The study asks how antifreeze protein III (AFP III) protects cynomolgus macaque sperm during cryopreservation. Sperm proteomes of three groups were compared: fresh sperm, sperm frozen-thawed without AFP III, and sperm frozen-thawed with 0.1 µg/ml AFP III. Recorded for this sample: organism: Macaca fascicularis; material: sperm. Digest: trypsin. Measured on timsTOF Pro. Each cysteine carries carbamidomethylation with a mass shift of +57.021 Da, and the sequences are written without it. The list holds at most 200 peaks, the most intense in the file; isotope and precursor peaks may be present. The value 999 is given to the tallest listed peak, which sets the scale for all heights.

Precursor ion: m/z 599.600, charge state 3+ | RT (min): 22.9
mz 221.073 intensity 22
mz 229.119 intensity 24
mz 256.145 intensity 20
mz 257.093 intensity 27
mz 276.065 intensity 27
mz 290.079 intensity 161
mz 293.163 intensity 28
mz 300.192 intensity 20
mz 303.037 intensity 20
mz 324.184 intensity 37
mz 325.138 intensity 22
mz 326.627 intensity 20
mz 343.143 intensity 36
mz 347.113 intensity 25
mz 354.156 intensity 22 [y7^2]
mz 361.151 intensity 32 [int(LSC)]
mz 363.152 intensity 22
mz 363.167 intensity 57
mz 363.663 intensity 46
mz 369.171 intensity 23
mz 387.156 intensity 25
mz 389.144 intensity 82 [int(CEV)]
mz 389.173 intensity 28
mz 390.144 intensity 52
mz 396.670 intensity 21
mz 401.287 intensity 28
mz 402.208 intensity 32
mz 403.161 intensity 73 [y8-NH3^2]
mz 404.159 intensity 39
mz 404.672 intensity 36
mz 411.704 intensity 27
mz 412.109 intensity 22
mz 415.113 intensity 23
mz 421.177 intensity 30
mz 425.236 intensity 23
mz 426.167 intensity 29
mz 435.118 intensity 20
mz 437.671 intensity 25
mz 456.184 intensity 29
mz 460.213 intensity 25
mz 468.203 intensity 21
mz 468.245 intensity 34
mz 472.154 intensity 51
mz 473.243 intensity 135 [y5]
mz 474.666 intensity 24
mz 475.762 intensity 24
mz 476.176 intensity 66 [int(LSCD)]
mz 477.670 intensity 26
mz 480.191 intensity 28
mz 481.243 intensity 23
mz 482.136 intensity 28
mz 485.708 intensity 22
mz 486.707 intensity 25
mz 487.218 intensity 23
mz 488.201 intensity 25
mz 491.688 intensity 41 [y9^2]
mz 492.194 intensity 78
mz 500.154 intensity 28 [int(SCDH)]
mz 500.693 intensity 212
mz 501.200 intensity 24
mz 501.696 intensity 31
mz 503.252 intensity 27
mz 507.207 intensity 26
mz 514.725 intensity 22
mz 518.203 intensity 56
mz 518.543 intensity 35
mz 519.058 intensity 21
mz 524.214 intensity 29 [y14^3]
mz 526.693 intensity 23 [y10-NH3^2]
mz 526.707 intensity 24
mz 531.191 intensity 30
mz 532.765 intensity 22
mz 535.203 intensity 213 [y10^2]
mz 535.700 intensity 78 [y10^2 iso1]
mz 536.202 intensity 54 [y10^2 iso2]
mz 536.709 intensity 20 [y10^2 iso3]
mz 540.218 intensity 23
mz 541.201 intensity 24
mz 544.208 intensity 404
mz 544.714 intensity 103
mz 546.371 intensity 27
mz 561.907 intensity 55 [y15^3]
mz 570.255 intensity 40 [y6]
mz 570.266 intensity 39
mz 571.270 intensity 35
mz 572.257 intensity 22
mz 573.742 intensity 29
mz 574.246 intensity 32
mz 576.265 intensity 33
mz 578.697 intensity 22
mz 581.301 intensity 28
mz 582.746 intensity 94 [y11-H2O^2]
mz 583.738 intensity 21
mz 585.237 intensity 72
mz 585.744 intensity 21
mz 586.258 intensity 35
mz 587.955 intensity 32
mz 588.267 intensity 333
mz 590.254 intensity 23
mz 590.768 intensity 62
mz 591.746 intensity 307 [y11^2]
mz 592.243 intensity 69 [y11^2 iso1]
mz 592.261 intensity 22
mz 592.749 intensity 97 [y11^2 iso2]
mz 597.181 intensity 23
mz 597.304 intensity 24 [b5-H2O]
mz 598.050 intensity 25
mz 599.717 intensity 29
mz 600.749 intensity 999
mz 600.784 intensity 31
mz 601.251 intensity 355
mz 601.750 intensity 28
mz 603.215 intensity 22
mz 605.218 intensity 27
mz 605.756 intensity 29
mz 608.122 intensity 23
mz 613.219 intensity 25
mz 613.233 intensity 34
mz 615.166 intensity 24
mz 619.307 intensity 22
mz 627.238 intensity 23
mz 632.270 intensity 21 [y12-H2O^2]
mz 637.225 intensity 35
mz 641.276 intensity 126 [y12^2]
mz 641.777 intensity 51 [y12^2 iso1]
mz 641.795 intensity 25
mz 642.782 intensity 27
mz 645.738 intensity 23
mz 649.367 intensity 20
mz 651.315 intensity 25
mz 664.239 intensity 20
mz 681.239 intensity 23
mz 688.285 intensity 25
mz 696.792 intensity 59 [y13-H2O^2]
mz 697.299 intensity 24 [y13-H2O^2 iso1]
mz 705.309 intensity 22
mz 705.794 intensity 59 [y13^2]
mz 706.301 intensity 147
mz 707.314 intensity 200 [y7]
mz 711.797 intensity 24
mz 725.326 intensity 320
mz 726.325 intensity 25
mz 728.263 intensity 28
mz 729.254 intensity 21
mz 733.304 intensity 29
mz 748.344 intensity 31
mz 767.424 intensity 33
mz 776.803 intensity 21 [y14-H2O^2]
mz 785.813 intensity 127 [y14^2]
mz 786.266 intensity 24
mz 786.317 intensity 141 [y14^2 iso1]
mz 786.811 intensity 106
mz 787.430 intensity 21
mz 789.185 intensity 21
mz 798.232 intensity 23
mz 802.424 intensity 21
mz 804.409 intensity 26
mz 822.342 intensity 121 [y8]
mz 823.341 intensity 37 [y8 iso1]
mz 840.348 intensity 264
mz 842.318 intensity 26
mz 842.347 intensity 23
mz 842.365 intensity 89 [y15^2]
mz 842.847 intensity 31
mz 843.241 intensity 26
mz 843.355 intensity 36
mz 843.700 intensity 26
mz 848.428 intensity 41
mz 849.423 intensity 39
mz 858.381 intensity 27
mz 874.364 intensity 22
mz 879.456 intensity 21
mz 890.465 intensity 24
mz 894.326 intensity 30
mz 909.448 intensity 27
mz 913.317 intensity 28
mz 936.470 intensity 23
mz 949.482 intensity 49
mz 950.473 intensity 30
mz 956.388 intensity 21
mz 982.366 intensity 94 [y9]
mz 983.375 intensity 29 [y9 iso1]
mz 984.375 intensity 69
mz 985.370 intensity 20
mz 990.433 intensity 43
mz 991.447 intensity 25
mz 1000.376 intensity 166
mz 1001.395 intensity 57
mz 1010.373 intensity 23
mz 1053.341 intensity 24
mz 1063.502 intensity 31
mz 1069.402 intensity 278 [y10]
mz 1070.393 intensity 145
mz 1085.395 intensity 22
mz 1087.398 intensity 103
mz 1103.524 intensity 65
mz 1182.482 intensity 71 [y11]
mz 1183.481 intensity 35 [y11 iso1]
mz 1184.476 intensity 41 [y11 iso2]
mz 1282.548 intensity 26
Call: ILCEVLSCDHN[-17.0265]GGSPR (prob. 75%)
Precursor neutral mass: 1795.778 Da